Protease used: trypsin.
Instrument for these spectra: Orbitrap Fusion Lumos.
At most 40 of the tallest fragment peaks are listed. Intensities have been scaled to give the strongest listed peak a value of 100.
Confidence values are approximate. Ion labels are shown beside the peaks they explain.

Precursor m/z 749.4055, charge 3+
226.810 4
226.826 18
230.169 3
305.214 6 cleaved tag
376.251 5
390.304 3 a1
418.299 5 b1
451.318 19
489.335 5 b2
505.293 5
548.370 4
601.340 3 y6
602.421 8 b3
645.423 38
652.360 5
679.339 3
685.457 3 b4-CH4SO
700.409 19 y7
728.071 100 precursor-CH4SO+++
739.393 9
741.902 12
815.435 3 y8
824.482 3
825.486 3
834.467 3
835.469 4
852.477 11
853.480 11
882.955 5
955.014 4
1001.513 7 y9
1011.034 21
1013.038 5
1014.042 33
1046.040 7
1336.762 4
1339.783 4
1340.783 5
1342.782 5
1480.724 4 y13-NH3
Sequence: [TMTpro]-LALM[Oxidation]PQRDWDVNAAAVR
Posterior probability: 90%
Chemical formula: C92[13C]7H161N27[15N]2O28S; Error: -0.7 ppm; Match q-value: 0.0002; Neutral mass: 2245.195 Da; Order not shown by the fragments: M4-D8, N12-R17
Likely co-fragmented peptide: [TMTpro]-AEFSLPPK[TMTpro] (2+), giving y1 451.318; b2 505.293; y2 548.370; y3 645.423; b3 652.360; b4 739.393; b5 852.477